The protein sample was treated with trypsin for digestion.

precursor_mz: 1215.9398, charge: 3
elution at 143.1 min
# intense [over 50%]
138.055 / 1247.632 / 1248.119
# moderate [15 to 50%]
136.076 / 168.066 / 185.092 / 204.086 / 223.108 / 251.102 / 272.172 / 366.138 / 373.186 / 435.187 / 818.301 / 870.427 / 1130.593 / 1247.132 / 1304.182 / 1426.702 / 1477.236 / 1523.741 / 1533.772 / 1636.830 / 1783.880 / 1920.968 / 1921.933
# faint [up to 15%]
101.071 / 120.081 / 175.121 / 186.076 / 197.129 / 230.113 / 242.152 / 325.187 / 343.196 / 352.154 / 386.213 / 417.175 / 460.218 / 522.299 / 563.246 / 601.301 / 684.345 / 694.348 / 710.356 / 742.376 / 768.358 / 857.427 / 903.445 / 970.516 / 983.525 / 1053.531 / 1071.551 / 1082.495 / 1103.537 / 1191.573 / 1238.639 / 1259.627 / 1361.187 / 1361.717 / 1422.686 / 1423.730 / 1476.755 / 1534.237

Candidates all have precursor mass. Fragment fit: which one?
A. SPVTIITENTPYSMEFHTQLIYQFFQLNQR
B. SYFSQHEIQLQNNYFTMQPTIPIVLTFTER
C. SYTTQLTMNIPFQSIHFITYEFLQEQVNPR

C; SYTTQLTMNIPFQSIHFITYEFLQEQVNPR.

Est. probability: 99%
Assigned peaks:
y1 +R	175.121
y2 +P	272.172
y3 +N	386.213
y6 +EQV	742.376
y7 +Q	870.427
y8 +L	983.525
y9 +F	1130.593
y10 +E	1259.627
y11 +Y	1422.686
y12 +T	1523.741
y13 +I	1636.830
y14 +F	1783.880
y15 +H	1920.968
y20(2+)	1247.132
y24(2+)	1476.755
b2 +SY	251.102
b3 +T	352.154
b6 +TQL	694.348
y20-NH3(2+)	1238.639
b4-H2O	435.187
b5-H2O	563.246
b18-NH3(2+)	1053.531
b19-H2O(2+)	1103.537
a2	223.108
internal NIP	325.187
internal TQL	343.196
internal PFQ	373.186
internal LTMN	460.218
internal PFQSIH	710.356
Q immonium	101.071
F immonium	120.081
Y immonium	136.076
y20(2+) iso1	1247.632